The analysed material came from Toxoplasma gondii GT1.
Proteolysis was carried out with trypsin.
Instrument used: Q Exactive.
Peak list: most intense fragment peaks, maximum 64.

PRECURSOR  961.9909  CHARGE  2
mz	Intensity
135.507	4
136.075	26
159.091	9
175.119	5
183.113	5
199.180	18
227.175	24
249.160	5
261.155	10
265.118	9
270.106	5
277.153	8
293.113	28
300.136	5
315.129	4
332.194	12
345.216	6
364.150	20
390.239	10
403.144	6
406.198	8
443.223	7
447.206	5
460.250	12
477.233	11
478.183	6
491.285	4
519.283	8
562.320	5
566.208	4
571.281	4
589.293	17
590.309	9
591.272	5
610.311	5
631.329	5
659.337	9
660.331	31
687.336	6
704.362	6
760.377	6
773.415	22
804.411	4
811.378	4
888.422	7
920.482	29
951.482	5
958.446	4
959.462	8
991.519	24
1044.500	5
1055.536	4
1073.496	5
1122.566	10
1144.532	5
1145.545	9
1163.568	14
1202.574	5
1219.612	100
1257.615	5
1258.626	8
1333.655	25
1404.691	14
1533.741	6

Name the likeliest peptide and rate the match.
{"LLYEANPMAFLAEQAGGK": "99%"}

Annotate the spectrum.
136.075 (imm(Y)); 199.180 (a2); 227.175 (b2); 249.160 (internal LY-CO); 261.155 (y3); 265.118 (internal YE-CO); 277.153 (internal LY); 293.113 (internal YE); 300.136 (internal PMA); 315.129 (internal EAN); 332.194 (y4); 364.150 (internal YEA); 390.239 (b3); 406.198 (internal LYE); 443.223 (y5-NH3); 447.206 (internal PMAF); 460.250 (y5); 477.233 (internal LYEA); 491.285 (a4); 519.283 (b4); 571.281 (y6-H2O); 589.293 (y6); 610.311 (y12 2+); 631.329 (internal PMAFLA); 660.331 (y7); 687.336 (b6-NH3); 704.362 (b6); 773.415 (y8); 920.482 (y9); 991.519 (y10); 1122.566 (y11); 1219.612 (y12); 1333.655 (y13); 1404.691 (y14); 1533.741 (y15)

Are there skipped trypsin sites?
No, none.

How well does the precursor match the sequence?
The computed m/z is 961.9877; the error is therefore +3.4 ppm.

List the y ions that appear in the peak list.
y3, y4, y5, y6, y7, y8, y9, y10, y11, y12, y13, y14 and y15.